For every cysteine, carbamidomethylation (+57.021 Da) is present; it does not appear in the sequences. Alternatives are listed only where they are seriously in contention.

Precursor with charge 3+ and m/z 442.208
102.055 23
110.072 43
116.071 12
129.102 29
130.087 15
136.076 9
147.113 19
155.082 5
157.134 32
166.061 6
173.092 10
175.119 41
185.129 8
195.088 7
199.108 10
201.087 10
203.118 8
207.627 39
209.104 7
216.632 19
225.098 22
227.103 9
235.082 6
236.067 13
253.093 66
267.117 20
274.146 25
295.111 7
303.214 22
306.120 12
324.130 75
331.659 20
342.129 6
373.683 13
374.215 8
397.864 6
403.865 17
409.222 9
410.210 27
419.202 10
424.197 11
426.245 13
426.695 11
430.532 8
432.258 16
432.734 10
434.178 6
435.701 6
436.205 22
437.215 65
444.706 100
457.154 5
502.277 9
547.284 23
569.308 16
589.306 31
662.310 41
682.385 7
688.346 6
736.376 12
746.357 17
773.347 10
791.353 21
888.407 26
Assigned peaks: y1 175.119, y2 303.214, y3 432.258, y3^2 216.632, y4 547.284, y4^2 274.146, y5 662.310, y5^2 331.659, y6 791.353, y7 888.407, y7^2 444.706, y10^3 403.865, b2 253.093, b3 324.130, b4 437.215, y3-18^2 207.627, y6-18 773.347, y7-18^2 435.701, b2-18 235.082, b3-18 306.120, b4-18 419.202, a2 225.098, a4 409.222, prec-18^3 436.205, int(AI-28) 157.134, int(AI) 185.129, int(PE-28) 199.108, int(HA) 209.104, int(PE) 227.103, int(PED) 342.129, int(PEDD) 457.154, immonium E 102.055, immonium H 110.072
Best candidate: DHAIPEDDEKR - 99%
Mods: none
Elemental formula: C54H85N17O22
Calculated monoisotopic mass: 1323.6055 Da
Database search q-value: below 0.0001

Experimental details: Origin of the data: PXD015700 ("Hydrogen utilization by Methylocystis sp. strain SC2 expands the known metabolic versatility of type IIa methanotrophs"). Organism: Methylocystis hydrogenophila. Sample conditions: strain: SC2; material: cells. Proteolysis: trypsin. Measurements were performed with Q Exactive as the instrument.